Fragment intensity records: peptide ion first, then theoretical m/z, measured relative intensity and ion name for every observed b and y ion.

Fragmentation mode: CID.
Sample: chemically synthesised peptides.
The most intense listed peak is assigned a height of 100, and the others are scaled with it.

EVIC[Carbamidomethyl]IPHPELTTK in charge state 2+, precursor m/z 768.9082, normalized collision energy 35
[229.118, 1] [b2]
[248.160, 2] [y2]
[342.202, 3] [b3]
[349.208, 1] [y3]
[413.227, 1] [y7++]
[425.218, 1] [b7++]
[461.753, 3] [y8++]
[462.292, 3] [y4]
[502.233, 11] [b4]
[518.295, 1] [y9++]
[538.266, 1] [b9++]
[591.335, 1] [y5]
[594.808, 1] [b10++]
[598.311, 10] [y10++]
[615.317, 8] [b5]
[645.332, 1] [b11++]
[654.853, 24] [y11++]
[688.388, 17] [y6]
[695.855, 2] [b12++]
[704.387, 6] [y12++]
[712.370, 26] [b6]
[825.446, 4] [y7]
[849.429, 6] [b7]
[922.499, 100] [y8]
[946.482, 1] [b8]
[1035.583, 11] [y9]
[1075.524, 3] [b9]
[1188.608, 2] [b10]
[1195.614, 10] [y10]
[1289.656, 3] [b11]
[1308.698, 2] [y11]
[1390.703, 3] [b12]
[1407.766, 1] [y12]

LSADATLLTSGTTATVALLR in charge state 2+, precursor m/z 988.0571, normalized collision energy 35
[288.203, 3] [y2]
[387.187, 2] [b4]
[401.287, 11] [y3]
[458.225, 1] [b5]
[472.324, 38] [y4]
[545.317, 1] [y11++]
[559.272, 4] [b6]
[571.393, 14] [y5]
[652.383, 1] [y13++]
[672.356, 47] [b7]
[672.440, 47] [y6]
[743.477, 25] [y7]
[759.448, 2] [y15++]
[785.440, 16] [b8]
[794.967, 1] [y16++]
[844.525, 26] [y8]
[852.481, 1] [y17++]
[886.488, 10] [b9]
[887.999, 5] [y18++]
[931.515, 1] [y19++]
[945.573, 27] [y9]
[973.520, 8] [b10]
[1002.594, 87] [y10]
[1030.542, 4] [b11]
[1089.626, 78] [y11]
[1131.589, 5] [b12]
[1190.674, 100] [y12]
[1232.637, 4] [b13]
[1303.674, 66] [b14]
[1303.758, 66] [y13]
[1404.722, 3] [b15]
[1416.842, 12] [y14]
[1503.790, 7] [b16]
[1517.890, 8] [y15]
[1574.827, 5] [b17]
[1588.927, 1] [y16]
[1687.911, 2] [b18]
[1703.954, 1] [y17]
[1774.991, 1] [y18]
[1800.995, 2] [b19]

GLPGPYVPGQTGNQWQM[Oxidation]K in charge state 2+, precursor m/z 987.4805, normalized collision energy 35
[294.148, 1] [y2]
[325.187, 1] [b4]
[422.207, 1] [y3]
[422.240, 1] [b5]
[585.303, 1] [b6]
[608.286, 1] [y4]
[645.798, 1] [y11++]
[684.372, 18] [b7]
[695.333, 1] [y12++]
[736.345, 1] [y5]
[776.864, 1] [y13++]
[781.424, 1] [b8]
[825.391, 5] [y14++]
[838.446, 1] [b9]
[850.388, 1] [y6]
[902.428, 100] [y16++]
[907.409, 1] [y7]
[958.970, 1] [y17++]
[966.504, 2] [b10]
[1008.457, 2] [y8]
[1067.552, 1] [b11]
[1124.573, 1] [b12]
[1136.515, 1] [y9]
[1193.537, 1] [y10]
[1238.616, 1] [b13]
[1290.590, 35] [y11]
[1366.675, 1] [b14]
[1389.658, 2] [y12]
[1552.721, 1] [y13]
[1552.754, 1] [b15]
[1649.774, 1] [y14]
[1680.813, 1] [b16]
[1706.796, 1] [y15]
[1803.848, 1] [y16]
[1827.848, 1] [b17]

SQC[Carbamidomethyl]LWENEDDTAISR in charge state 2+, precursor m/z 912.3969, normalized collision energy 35
[262.151, 10] [y2]
[375.235, 14] [y3]
[376.129, 13] [b3]
[389.190, 1] [y7++]
[446.272, 15] [y4]
[453.712, 1] [y8++]
[489.213, 13] [b4]
[510.733, 1] [y9++]
[547.320, 21] [y5]
[575.255, 1] [y10++]
[662.347, 16] [y6]
[668.294, 2] [y11++]
[675.292, 24] [b5]
[724.836, 1] [y12++]
[777.374, 31] [y7]
[804.334, 21] [b6]
[804.852, 61] [y13++]
[868.881, 2] [y14++]
[906.416, 4] [y8]
[918.377, 1] [b7]
[1020.459, 79] [y9]
[1047.420, 9] [b8]
[1149.502, 100] [y10]
[1162.447, 7] [b9]
[1277.474, 10] [b10]
[1335.581, 94] [y11]
[1378.522, 8] [b11]
[1448.665, 22] [y12]
[1449.559, 17] [b12]
[1562.643, 26] [b13]
[1608.696, 13] [y13]
[1649.675, 4] [b14]
[1736.754, 1] [y14]

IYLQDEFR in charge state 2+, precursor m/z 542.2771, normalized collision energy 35
[175.119, 1] [y1]
[277.155, 39] [b2]
[322.187, 5] [y2]
[347.661, 1] [y5++]
[390.239, 11] [b3]
[404.203, 16] [y6++]
[451.230, 6] [y3]
[485.735, 9] [y7++]
[518.297, 6] [b4]
[566.257, 23] [y4]
[633.324, 4] [b5]
[694.315, 36] [y5]
[762.367, 2] [b6]
[807.400, 100] [y6]
[909.435, 1] [b7]
[970.463, 8] [y7]

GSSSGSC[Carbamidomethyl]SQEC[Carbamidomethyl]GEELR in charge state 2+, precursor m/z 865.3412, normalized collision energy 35
[288.203, 16] [y2]
[319.125, 1] [b4]
[376.146, 1] [b5]
[417.246, 42] [y3]
[463.178, 3] [b6]
[510.724, 1] [y8++]
[546.288, 10] [y4]
[554.240, 2] [y9++]
[603.310, 66] [y5]
[623.209, 11] [b7]
[677.772, 13] [y11++]
[706.282, 28] [y12++]
[710.241, 4] [b8]
[749.798, 44] [y13++]
[763.340, 100] [y6]
[793.315, 63] [y14++]
[836.831, 2] [y15++]
[838.300, 37] [b9]
[892.383, 74] [y7]
[967.342, 17] [b10]
[1020.441, 35] [y8]
[1107.474, 75] [y9]
[1127.373, 14] [b11]
[1184.394, 3] [b12]
[1267.504, 44] [y10]
[1313.437, 20] [b13]
[1354.536, 26] [y11]
[1411.558, 22] [y12]
[1442.479, 12] [b14]
[1498.590, 3] [y13]
[1555.563, 17] [b15]
[1585.622, 1] [y14]

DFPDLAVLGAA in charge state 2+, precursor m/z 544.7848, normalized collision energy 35
[161.092, 2] [y2]
[218.114, 9] [y3]
[263.103, 4] [b2]
[331.198, 48] [y4]
[360.155, 1] [b3]
[430.266, 83] [y5]
[475.182, 4] [b4]
[501.303, 36] [y6]
[588.266, 27] [b5]
[614.387, 3] [y7]
[659.304, 100] [b6]
[729.414, 1] [y8]
[758.372, 69] [b7]
[826.467, 8] [y9]
[871.456, 35] [b8]
[928.477, 3] [b9]
[973.535, 1] [y10]
[999.515, 9] [b10]

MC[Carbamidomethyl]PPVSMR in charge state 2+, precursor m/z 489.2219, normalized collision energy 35
[175.119, 1] [y1]
[292.078, 40] [b2]
[295.160, 1] [y5++]
[306.159, 1] [y2]
[343.686, 37] [y6++]
[389.131, 1] [b3]
[393.191, 1] [y3]
[423.702, 3] [y7++]
[486.184, 1] [b4]
[492.260, 1] [y4]
[585.252, 1] [b5]
[589.313, 3] [y5]
[672.284, 1] [b6]
[686.365, 100] [y6]
[803.325, 1] [b7]
[846.396, 2] [y7]

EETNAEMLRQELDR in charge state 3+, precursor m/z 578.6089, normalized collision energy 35
[175.119, 2] [y1]
[202.119, 1] [y3++]
[259.092, 3] [b2]
[266.640, 2] [y4++]
[290.146, 11] [y2]
[330.669, 3] [y5++]
[403.230, 40] [y3]
[408.720, 100] [y6++]
[465.262, 49] [y7++]
[474.183, 3] [b4]
[530.782, 98] [y8++]
[532.273, 16] [y4]
[537.748, 6] [b9++]
[545.220, 1] [b5]
[595.303, 94] [y9++]
[630.822, 77] [y10++]
[660.331, 32] [y5]
[666.298, 2] [b11++]
[674.263, 1] [b6]
[687.843, 47] [y11++]
[738.367, 42] [y12++]
[780.354, 1] [b13++]
[802.888, 1] [y13++]
[816.432, 1] [y6]
[918.387, 1] [b8]

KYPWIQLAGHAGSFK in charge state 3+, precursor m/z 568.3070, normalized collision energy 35
[191.110, 1] [y3++]
[195.113, 1] [b3++]
[255.140, 2] [y5++]
[288.152, 1] [b4++]
[292.166, 6] [b2]
[294.181, 1] [y2]
[323.669, 2] [y6++]
[352.180, 2] [y7++]
[381.213, 1] [y3]
[389.218, 2] [b3]
[408.724, 2] [b6++]
[438.235, 5] [y4]
[444.240, 3] [y9++]
[465.266, 3] [b7++]
[508.270, 4] [y10++]
[509.272, 6] [y5]
[529.295, 5] [b9++]
[575.298, 2] [b4]
[597.825, 2] [b10++]
[633.343, 3] [b11++]
[646.331, 7] [y6]
[657.851, 9] [y12++]
[661.854, 2] [b12++]
[688.382, 59] [b5]
[703.352, 13] [y7]
[705.370, 3] [b13++]
[706.378, 100] [y13++]
[774.389, 11] [y8]
[778.904, 12] [b14++]
[787.909, 53] [y14++]
[816.440, 4] [b6]
[887.473, 6] [y9]
[929.524, 2] [b7]
[1000.561, 1] [b8]
[1015.532, 3] [y10]
[1057.583, 1] [b9]
[1128.616, 1] [y11]
[1194.642, 1] [b10]
[1265.679, 1] [b11]
[1411.748, 1] [y13]